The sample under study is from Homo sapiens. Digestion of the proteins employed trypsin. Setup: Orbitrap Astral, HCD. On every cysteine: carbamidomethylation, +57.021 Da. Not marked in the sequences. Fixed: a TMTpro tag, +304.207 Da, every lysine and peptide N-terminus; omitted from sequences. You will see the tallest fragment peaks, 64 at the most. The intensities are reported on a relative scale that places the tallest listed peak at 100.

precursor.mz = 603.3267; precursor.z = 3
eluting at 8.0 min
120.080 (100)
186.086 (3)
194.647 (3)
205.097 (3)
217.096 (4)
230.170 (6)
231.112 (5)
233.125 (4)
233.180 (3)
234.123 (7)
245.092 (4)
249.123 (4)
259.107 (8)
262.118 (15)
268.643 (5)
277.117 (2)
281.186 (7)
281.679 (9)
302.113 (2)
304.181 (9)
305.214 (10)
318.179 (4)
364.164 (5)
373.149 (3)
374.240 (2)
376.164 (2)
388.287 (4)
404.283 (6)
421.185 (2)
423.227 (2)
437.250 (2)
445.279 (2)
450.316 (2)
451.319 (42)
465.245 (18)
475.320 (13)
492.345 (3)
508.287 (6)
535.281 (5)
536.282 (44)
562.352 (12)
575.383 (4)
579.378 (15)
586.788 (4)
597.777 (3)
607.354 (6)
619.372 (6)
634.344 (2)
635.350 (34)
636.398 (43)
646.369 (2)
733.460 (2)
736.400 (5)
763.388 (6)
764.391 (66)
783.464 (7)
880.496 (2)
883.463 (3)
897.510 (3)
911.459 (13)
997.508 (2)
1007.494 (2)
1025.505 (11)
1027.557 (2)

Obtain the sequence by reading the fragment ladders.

Precursor: m/z 603.3267; charge: 3+; neutral mass: 1806.958 Da.

y series, reading in from the C-terminus, initial value water plus a proton (19.018):
y1 451.319: +432.301 = K(+304.21)
y2 579.378: +128.059 = Q
y3 636.398: +57.020 = G
y4 783.464: +147.066 = F
y5 897.510: +114.046 = N
End of the y ladder to MH+: 910.46 = a stretch that the mass alone does not identify

For the b series, read from the N-terminus and start from a proton (1.007):
b1 465.245: +464.238 = C(+57.02) with the terminal +304.21
b2 536.282: +71.037 = A
b3 635.350: +99.068 = V
b4 764.391: +129.041 = E
b5 911.459: +147.068 = F
b6 1025.505: +114.046 = N

Matched to CAVEFNFGQK, 1806.958 Da calc.

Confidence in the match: high, 99%
Peak identities:
120.08	imm. F
764.39	b_4
536.28	b_2
636.40	y_3
451.32	y_1
635.35	b_3
465.25	b_1
262.12	int(FN)
579.38	y_2
911.46	b_5
562.35	y_2-NH3
1025.51	b_6
305.21	whole tag
281.68	y_2-NH3²⁺
259.11	int(EF-H2O)
234.12	int(FN-CO)
783.46	y_4
607.35	a_3
619.37	y_3-NH3
508.29	a_2
736.40	a_4
249.12	int(EF-CO)
883.46	a_5
897.51	y_5
205.10	int(FG)
186.09	int(GQ)
1007.49	b_6-H2O
437.25	a_1
997.51	a_6
1027.56	y_6-NH3
277.12	int(EF)